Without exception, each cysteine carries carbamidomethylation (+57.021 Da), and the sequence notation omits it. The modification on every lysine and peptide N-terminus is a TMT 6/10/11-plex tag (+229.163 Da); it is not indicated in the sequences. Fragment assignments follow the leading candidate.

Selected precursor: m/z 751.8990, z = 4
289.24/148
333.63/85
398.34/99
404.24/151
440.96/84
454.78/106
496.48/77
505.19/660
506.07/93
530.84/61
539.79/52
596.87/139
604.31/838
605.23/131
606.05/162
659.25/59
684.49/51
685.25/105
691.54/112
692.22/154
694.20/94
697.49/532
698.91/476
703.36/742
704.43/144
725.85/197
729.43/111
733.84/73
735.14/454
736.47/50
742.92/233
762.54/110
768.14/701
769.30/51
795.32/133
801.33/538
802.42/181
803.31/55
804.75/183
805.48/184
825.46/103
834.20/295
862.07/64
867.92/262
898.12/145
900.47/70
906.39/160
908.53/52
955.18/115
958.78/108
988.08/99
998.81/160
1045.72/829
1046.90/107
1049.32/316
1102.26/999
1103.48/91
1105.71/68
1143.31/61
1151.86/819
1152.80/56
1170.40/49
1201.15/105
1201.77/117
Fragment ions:
289.24  y_3
404.24  y_4
505.19  y_5
604.31  y_6
703.36  y_7
802.42  y_8
898.12  y_16²⁺
955.18  y_17²⁺
998.81  y_18²⁺
1049.32  y_19²⁺
1105.71  y_20²⁺
1170.40  y_21²⁺
333.63  b_4²⁺
795.32  b_5
398.34  b_5²⁺
908.53  b_6
454.78  b_6²⁺
606.05  b_9²⁺
698.91  b_10²⁺
825.46  b_12²⁺
988.08  b_15²⁺
1045.72  b_16²⁺
697.49  b_16³⁺
1102.26  b_17²⁺
735.14  b_17³⁺
1151.86  b_18²⁺
768.14  b_18³⁺
1201.15  b_19²⁺
801.33  b_19³⁺
834.20  b_20³⁺
867.92  b_21³⁺
906.39  b_22³⁺
506.07  y_5 M+1
605.23  y_6 M+1
704.43  y_7 M+1
803.31  y_8 M+1
Interpretation: AHIDEITSNWPRPEVDIVVVTDGGR, 0.99
Mods: only the fixed ones; Molecular formula: C129[13C]4H211N36[15N]O42; Theoretical neutral mass: 3003.5617 Da; Mass error: +1.7 ppm; From protein: Malic enzyme (PAPYR_8487, A0ABQ8UD51); Position in protein: 63-87; Organism: Paratrimastix pyriformis; Neutral mass: 3003.567 Da; Order not shown by the fragments: A1-D4, P11-R12, P13-V15, G23-R25

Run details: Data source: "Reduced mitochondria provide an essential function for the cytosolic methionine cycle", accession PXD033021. In terms of species, the sample is from Paratrimastix pyriformis. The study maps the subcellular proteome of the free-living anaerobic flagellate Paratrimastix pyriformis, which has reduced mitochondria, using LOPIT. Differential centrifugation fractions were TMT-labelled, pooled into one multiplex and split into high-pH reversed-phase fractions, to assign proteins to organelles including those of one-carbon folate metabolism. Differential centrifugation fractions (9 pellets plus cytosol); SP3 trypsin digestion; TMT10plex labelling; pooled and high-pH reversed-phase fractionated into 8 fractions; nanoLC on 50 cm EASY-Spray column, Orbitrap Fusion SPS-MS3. The sample: material: cells; tmt channels: differential centrifugation subcellular fractions (LOPIT). Cleavage enzyme: trypsin. Fragment spectra were generated by CID and measured on Orbitrap Fusion. Expect fragment mass errors of up to 0.5 m/z.